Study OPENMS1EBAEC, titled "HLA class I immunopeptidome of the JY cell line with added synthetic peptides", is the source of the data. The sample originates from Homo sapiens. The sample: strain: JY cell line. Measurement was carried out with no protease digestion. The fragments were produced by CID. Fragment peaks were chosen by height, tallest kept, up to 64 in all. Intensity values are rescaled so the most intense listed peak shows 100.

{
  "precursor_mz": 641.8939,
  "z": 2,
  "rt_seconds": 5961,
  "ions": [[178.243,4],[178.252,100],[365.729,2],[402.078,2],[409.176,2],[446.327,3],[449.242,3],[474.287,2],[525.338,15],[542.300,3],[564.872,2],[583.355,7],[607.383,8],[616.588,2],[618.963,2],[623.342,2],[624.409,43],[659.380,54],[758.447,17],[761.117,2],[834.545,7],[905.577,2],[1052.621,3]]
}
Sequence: LLANIVPIAM[Oxidation]LV, probability 90%
Chemical formula: C60H107N13O15S
Precursor error: +0.2 ppm
Matched intensity: 54%
Bonds covered: 5 of 11
Taxon: Homo sapiens
Stretches of unproven order: L1-I5, P7-I8, L11-V12
Assigned peaks: {"y4": 449.24, "y6": 659.38, "y7": 758.45, "b5": 525.34, "b6": 624.41, "b8": 834.55, "b9": 905.58, "b10": 1052.62, "b6-NH3": 607.38, "int(PIAM[Oxidation]L)": 542.30}